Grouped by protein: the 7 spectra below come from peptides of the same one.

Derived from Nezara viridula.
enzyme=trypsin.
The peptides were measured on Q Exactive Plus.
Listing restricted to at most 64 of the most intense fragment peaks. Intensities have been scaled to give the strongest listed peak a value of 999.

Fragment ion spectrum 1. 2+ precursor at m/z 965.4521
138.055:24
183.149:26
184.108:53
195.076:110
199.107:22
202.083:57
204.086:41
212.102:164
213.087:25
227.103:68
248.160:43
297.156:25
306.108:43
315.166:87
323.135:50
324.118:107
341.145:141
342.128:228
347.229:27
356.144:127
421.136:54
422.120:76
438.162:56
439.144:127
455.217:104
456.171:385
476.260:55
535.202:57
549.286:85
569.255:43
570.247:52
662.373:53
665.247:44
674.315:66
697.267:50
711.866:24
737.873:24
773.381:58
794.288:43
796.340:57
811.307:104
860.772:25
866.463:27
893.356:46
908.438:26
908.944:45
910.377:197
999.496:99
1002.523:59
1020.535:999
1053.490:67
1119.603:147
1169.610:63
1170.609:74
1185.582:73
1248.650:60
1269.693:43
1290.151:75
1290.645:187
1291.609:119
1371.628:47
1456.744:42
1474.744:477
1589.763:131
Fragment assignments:
248.16 → y2+ +TK
347.23 → y3+ +V
549.29 → y5+ +SD
662.37 → y6+ +L
866.46 → y8+ +GF
1020.54 → y10+ +PG
1119.60 → y11+ +V
1248.65 → y12+ +E
1474.74 → y14+ +PE
737.87 → y14++
1589.76 → y15+ +D
908.44 → y17++ +PE
212.10 → b2+ +NP
341.15 → b3+ +E
456.17 → b4+ +D
811.31 → b7+ +PEE
910.38 → b8+ +V
1002.52 → y10-H2O+
195.08 → b2-NH3+
323.14 → b3-H2O+
324.12 → b3-NH3+
438.16 → b4-H2O+
439.14 → b4-NH3+
665.25 → b6-NH3+
794.29 → b7-NH3+
893.36 → b8-NH3+
184.11 → a2+
199.11 → internal-PE-CO
213.09 → internal-DP
227.10 → internal-PE
342.13 → internal-PED
356.14 → internal-PEE
697.27 → internal-PEDPEE
908.94 → y17++ isotope
Interpretation: NPEDPEEVPGGFLSDVTK [0.90]

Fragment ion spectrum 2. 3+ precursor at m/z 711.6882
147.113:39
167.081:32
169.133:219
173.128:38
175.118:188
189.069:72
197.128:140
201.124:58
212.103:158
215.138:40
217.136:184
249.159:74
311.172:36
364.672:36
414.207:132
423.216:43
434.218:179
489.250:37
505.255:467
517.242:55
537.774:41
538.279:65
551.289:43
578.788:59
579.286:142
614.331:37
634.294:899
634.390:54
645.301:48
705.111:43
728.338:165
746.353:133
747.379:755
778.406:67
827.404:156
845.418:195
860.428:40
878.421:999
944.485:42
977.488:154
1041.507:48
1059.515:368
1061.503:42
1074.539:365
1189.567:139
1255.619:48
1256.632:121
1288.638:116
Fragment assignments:
175.12 → y1+ +R
434.22 → y3+ +C(cam)V
505.26 → y4+ +A
634.29 → y5+ +E
747.38 → y6+ +L
878.42 → y7+ +M
977.49 → y8+ +V
489.25 → y8++
1074.54 → y9+ +P
537.77 → y9++
1189.57 → y10+ +D
1288.64 → y11+ +V
189.07 → b2+ +MG
517.24 → b6+
645.30 → b7+ +Q
746.35 → b8+ +T
845.42 → b9+ +V
944.49 → b10+ +V
1059.52 → b11+ +D
1255.62 → b13+ +PV
728.34 → b8-H2O+
827.40 → b9-H2O+
1041.51 → b11-H2O+
169.13 → internal-PV-CO
173.13 → internal-VT-CO
197.13 → internal-PV
201.12 → internal-VT
Interpretation: MGVTGAQTVVDPVMLEAC(cam)VR [0.99]

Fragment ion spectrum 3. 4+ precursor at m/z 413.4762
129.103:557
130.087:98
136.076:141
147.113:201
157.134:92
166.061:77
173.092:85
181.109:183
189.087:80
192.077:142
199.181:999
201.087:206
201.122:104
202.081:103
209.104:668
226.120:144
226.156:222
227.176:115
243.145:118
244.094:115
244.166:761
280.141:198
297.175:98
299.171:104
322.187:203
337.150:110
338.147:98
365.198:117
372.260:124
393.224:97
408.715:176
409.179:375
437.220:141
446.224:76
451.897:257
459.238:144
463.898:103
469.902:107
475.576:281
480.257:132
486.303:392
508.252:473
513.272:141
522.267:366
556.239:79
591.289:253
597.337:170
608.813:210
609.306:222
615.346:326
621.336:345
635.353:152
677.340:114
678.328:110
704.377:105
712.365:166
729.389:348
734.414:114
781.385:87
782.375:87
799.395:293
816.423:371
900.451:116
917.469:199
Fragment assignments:
147.11 → y1+ +K
244.17 → y2+ +P
372.26 → y3+ +K
486.30 → y4+ +N
615.35 → y5+ +E
729.39 → y6+ +N
365.20 → y6++
816.42 → y7+ +S
408.72 → y7++
917.47 → y8+ +T
459.24 → y8++
608.81 → y11++ +AEV
677.34 → y12++ +H
451.90 → y12+++
475.58 → y13+++ +A
513.27 → y14+++ +I
227.18 → b2+ +LI
635.35 → b6+
734.41 → b7+ +V
129.10 → y1-H2O+
130.09 → y1-NH3+
226.16 → y2-H2O+
597.34 → y5-H2O+
299.17 → y5-H2O++
712.37 → y6-NH3+
799.40 → y7-NH3+
900.45 → y8-NH3+
199.18 → a2+
173.09 → internal-AE-CO
181.11 → internal-AH-CO
189.09 → internal-TS
201.09 → internal-AE
201.12 → internal-VT
202.08 → internal-SN
209.10 → internal-AH
243.15 → internal-NK
244.09 → internal-NE
280.14 → internal-AHA
322.19 → internal-IAH
338.15 → internal-HAE
393.22 → internal-IAHA
Interpretation: LIAHAEVTSNENKPK [0.99]

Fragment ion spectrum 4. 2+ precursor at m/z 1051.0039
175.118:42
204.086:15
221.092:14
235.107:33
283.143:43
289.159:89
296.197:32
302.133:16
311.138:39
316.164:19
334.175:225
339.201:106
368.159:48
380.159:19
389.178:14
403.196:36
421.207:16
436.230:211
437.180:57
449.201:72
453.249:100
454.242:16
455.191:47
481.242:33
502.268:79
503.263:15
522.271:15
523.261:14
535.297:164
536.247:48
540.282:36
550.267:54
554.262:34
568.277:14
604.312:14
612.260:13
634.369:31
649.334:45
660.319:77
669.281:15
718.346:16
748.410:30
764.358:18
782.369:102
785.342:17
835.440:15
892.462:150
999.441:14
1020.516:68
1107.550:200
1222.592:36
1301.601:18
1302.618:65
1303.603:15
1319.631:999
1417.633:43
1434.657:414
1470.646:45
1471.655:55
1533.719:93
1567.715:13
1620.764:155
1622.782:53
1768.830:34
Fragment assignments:
175.12 → y1+ +R
289.16 → y2+ +N
436.23 → y3+ +F
535.30 → y4+ +V
634.37 → y5+ +V
748.41 → y6+ +N
835.44 → y7+ +S
892.46 → y8+ +G
1020.52 → y9+ +Q
1107.55 → y10+ +S
1222.59 → y11+ +D
1319.63 → y12+ +P
660.32 → y12++
1434.66 → y13+ +D
1533.72 → y14+ +V
1620.76 → y15+ +S
334.18 → b3+ +IGY
481.24 → b4+ +F
568.28 → b5+ +S
782.37 → b7+ +VD
1302.62 → y12-NH3+
1417.63 → y13-NH3+
316.16 → b3-H2O+
550.27 → b5-H2O+
649.33 → b6-H2O+
764.36 → b7-H2O+
453.25 → a4+
540.28 → a5+
221.09 → internal-GY
235.11 → internal-FS
283.14 → internal-YF-CO
302.13 → internal-SVD
311.14 → internal-YF
368.16 → internal-GYF
449.20 → internal-FSVD
455.19 → internal-GYFS
Interpretation: IGYFSVDPDSQGSNVVFNR [0.99]

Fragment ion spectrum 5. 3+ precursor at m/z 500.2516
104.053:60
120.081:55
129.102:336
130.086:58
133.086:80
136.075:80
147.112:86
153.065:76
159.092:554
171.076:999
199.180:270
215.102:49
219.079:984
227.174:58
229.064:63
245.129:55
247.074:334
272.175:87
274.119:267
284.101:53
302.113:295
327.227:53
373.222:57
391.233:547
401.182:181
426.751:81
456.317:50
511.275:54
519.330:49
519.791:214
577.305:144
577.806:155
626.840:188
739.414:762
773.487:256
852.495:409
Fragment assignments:
147.11 → y1+ +K
391.23 → y3+ +PF
519.33 → y4+ +K
739.41 → y6+ +GY
852.50 → y7+ +L
426.75 → y7++
519.79 → y8++ +W
577.31 → y9++ +D
626.84 → y10++ +V
247.07 → b2+ +DM
129.10 → y1-H2O+
130.09 → y1-NH3+
373.22 → y3-H2O+
511.28 → y8-NH3++
229.06 → b2-H2O+
219.08 → a2+
215.10 → internal-VD
245.13 → internal-PF
274.12 → internal-DW-CO
302.11 → internal-DW
401.18 → internal-VDW
104.05 → imm. M
120.08 → imm. F
136.08 → imm. Y
159.09 → imm. W
577.81 → y9++ isotope
Interpretation: DMVDWLGYKPFK [0.99]

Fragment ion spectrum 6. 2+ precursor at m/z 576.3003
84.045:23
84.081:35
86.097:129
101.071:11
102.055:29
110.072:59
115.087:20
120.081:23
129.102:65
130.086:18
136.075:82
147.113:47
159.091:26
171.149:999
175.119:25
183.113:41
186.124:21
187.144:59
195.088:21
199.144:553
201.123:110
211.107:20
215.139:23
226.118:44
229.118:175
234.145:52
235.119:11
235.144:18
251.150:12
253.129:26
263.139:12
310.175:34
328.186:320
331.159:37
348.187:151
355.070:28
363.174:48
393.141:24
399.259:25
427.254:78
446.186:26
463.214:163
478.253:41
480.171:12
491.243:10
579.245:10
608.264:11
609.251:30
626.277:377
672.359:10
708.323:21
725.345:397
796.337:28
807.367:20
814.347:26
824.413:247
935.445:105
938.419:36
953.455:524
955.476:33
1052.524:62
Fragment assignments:
147.11 → y1+ +K
234.15 → y2+ +S
348.19 → y3+ +N
463.21 → y4+ +D
626.28 → y5+ +Y
725.35 → y6+ +V
363.17 → y6++
824.41 → y7+ +V
953.46 → y8+ +E
1052.52 → y9+ +V
199.14 → b2+ +VV
328.19 → b3+ +E
427.25 → b4+ +V
129.10 → y1-H2O+
130.09 → y1-NH3+
331.16 → y3-NH3+
446.19 → y4-NH3+
608.26 → y5-H2O+
609.25 → y5-NH3+
708.32 → y6-NH3+
935.45 → y8-H2O+
310.18 → b3-H2O+
171.15 → a2+
399.26 → a4+
201.12 → internal-VE-CO
211.11 → internal-VE-H2O
229.12 → internal-VE
235.14 → internal-VY-CO
263.14 → internal-VY
393.14 → internal-YDN
480.17 → internal-YDNS
84.05 → imm. E-H2O
84.08 → imm. K-NH3
102.06 → imm. E
136.08 → imm. Y
Interpretation: VVEVVYDNSK [0.99]

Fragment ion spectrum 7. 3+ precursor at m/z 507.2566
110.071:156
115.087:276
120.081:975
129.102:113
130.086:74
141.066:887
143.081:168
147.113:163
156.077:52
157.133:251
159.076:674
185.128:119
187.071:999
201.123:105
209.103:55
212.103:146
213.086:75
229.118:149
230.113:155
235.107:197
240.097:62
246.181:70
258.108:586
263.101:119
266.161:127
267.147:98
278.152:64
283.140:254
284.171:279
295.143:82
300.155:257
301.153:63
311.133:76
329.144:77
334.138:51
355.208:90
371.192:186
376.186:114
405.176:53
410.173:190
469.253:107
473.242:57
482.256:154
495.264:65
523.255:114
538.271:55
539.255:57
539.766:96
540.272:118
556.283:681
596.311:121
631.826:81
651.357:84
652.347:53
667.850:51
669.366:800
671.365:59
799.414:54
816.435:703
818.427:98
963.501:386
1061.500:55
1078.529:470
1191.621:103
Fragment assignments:
147.11 → y1+ +K
284.17 → y2+ +H
355.21 → y3+ +A
469.25 → y4+ +N
556.28 → y5+ +S
669.37 → y6+ +L
816.44 → y7+ +F
963.50 → y8+ +F
482.26 → y8++
1078.53 → y9+ +D
539.77 → y9++
1191.62 → y10+ +L
596.31 → y10++
631.83 → y11++ +A
187.07 → b2+ +AD
258.11 → b3+ +A
329.14 → b4+ +A
129.10 → y1-H2O+
130.09 → y1-NH3+
266.16 → y2-H2O+
267.15 → y2-NH3+
538.27 → y5-H2O+
651.36 → y6-H2O+
799.41 → y7-NH3+
1061.50 → y9-NH3+
240.10 → b3-H2O+
311.13 → b4-H2O+
159.08 → a2+
230.11 → a3+
301.15 → a4+
115.09 → internal-AA-CO
143.08 → internal-AA
157.13 → internal-AL-CO
185.13 → internal-AL
201.12 → internal-LS
209.10 → internal-AH
229.12 → internal-LD
235.11 → internal-DF-CO
263.10 → internal-DF
295.14 → internal-FF
300.16 → internal-ALD
371.19 → internal-DAAL
376.19 → internal-LDF
410.17 → internal-DFF
523.26 → internal-LDFF
110.07 → imm. H
120.08 → imm. F
540.27 → y9++ isotope
Interpretation: ADAALDFFLSNAHK [0.99]

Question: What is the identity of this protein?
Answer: glutamine--tRNA ligase (NEZAVI_LOCUS9727, A0A9P0HEG5).

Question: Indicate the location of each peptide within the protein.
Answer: ADAALDFFLSNAHK (85-98), DMVDWLGYKPFK (317-328), MGVTGAQTVVDPVMLEACVR (536-555), VVEVVYDNSK (642-651), LIAHAEVTSNENKPK (656-670), NPEDPEEVPGGFLSDVTK (695-712), IGYFSVDPDSQGSNVVFNR (741-759).

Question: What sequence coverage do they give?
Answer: The covered part amounts to 108 of 770 residues (14%).